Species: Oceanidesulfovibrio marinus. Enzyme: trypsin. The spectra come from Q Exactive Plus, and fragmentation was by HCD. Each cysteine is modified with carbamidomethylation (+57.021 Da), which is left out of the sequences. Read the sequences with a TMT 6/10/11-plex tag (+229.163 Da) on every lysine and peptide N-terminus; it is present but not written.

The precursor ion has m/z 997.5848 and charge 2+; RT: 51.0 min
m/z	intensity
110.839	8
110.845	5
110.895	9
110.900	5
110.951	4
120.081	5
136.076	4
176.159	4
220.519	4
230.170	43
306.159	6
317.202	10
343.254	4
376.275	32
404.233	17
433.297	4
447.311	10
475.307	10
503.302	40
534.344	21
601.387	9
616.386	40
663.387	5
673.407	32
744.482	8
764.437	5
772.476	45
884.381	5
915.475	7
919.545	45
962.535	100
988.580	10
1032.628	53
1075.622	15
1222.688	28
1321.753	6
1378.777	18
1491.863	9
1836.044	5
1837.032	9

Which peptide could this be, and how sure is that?
SSVLGVFIPTTESAK (secure)

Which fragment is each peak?
| m/z | ion |
|---|---|
| 962.535 | y7 |
| 1032.628 | b8 |
| 919.545 | b7 |
| 772.476 | b6 |
| 230.170 | intact tag |
| 616.386 | b4 |
| 503.302 | b3 |
| 376.275 | y1 |
| 673.407 | b5 |
| 1222.688 | y9 |
| 534.344 | y3 |
| 1378.777 | y11 |
| 404.233 | b2 |
| 1075.622 | y8 |
| 317.202 | b1 |
| 475.307 | a3 |
| 447.311 | y2 |
| 988.580 | parent-H2O++ |
| 1491.863 | y12 |
| 744.482 | a6 |
| 1321.753 | y10 |
| 764.437 | y5 |
| 663.387 | y4 |
| 120.081 | imm. F |

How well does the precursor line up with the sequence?
theoretical_mz=997.5823; error=+2.5 ppm.

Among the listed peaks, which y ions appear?
y1, y2, y3, y4, y5, y7, y8, y9, y10, y11 and y12.